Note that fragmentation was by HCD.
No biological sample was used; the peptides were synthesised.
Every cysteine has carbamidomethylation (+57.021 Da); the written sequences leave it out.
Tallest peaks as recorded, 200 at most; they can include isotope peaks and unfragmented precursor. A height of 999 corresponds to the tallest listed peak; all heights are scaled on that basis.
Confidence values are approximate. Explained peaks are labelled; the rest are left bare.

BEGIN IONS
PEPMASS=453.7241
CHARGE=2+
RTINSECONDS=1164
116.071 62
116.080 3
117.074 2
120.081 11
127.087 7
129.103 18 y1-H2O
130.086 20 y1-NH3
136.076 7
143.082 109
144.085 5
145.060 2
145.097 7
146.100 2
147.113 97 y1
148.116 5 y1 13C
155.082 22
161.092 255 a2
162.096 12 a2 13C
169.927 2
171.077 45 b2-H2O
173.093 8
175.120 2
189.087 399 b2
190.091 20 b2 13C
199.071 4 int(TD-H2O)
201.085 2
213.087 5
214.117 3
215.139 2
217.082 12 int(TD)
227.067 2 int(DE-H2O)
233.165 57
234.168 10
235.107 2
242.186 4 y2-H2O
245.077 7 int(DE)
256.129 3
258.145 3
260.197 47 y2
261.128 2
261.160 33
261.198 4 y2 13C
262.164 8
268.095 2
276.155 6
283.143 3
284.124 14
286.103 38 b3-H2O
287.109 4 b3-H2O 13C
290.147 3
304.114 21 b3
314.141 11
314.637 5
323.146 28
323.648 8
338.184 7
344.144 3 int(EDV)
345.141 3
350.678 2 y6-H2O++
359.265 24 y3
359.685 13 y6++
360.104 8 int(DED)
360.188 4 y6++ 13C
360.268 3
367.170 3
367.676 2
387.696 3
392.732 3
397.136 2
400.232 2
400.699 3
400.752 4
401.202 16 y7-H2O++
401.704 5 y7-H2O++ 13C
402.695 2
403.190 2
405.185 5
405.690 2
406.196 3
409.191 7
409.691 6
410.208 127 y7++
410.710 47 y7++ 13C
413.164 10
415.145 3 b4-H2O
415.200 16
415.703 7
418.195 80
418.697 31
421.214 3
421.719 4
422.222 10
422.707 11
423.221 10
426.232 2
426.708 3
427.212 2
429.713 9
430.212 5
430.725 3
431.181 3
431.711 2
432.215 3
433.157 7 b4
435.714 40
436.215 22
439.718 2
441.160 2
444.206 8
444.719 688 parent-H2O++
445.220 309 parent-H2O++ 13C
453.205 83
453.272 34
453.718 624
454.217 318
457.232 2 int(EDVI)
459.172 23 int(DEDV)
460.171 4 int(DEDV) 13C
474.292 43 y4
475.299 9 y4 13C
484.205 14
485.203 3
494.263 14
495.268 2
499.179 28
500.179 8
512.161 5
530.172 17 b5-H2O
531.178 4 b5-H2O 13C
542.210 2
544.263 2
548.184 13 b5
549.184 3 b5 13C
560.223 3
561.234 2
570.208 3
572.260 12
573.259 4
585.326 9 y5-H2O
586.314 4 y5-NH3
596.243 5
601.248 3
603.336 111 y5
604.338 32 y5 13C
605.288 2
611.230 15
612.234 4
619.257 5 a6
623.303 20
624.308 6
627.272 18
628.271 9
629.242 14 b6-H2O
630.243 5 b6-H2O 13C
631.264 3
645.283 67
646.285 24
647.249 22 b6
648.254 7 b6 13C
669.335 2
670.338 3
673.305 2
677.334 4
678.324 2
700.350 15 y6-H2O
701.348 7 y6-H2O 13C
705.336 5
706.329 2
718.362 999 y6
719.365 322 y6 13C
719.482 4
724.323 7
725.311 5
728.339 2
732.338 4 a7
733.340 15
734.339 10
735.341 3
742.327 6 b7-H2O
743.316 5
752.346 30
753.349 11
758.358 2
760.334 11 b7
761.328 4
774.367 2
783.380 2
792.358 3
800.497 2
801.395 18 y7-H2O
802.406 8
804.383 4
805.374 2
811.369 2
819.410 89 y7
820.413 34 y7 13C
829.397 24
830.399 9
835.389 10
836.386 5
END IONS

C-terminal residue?
Lysine (K)

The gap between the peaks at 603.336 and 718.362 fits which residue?
Observed 115.026, residue mass 115.027, matched to aspartate (D).

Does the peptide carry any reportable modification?
No.

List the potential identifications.
STDEDVIK
Estimated probability: 99%
Also possible: n/a

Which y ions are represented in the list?
y1, y2, y3, y4, y5, y6 and y7.